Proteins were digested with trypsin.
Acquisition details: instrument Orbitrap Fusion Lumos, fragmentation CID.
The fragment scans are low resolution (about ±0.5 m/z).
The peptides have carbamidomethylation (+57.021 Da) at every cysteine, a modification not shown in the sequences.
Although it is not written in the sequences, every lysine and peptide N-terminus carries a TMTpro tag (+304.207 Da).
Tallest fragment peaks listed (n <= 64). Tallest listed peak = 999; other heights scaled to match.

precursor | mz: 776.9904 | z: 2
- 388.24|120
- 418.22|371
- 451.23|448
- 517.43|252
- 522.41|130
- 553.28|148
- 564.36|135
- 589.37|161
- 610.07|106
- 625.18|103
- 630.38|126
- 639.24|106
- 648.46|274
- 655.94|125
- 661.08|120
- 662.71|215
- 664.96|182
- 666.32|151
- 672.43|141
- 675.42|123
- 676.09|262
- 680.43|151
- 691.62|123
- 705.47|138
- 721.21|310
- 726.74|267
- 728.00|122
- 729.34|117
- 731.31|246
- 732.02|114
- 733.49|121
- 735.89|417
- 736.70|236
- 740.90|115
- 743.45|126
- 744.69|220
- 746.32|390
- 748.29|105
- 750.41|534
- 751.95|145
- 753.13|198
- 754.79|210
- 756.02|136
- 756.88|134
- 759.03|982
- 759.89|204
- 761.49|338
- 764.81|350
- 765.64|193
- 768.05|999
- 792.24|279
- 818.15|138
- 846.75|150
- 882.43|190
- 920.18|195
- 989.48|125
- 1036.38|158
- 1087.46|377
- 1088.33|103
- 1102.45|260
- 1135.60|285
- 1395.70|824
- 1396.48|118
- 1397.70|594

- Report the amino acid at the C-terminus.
  Lysine, symbol K.

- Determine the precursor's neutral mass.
  The neutral mass is 1551.966 Da, from (m/z − 1.00728) × 2.

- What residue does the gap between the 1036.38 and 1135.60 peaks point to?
  With a residue mass of 99.07, valine (V) matches the gap of 99.22.

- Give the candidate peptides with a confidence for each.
    LVMLNNLK: 95%

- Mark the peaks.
  451.23  y1
564.36  y2
792.24  y4
1036.38  y6
1135.60  y7
418.22  b1
517.43  b2
648.46  b3
761.49  b4
989.48  b6
1102.45  b7
630.38  b3-18
743.45  b4-18
768.05  prec-18^2

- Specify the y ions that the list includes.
  y1, y2, y4, y6 and y7.

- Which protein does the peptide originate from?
  Volume-regulated anion channel subunit LRRC8C (LRRC8C, Q8TDW0), residues 579 to 586.

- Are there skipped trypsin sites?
  Zero missed sites.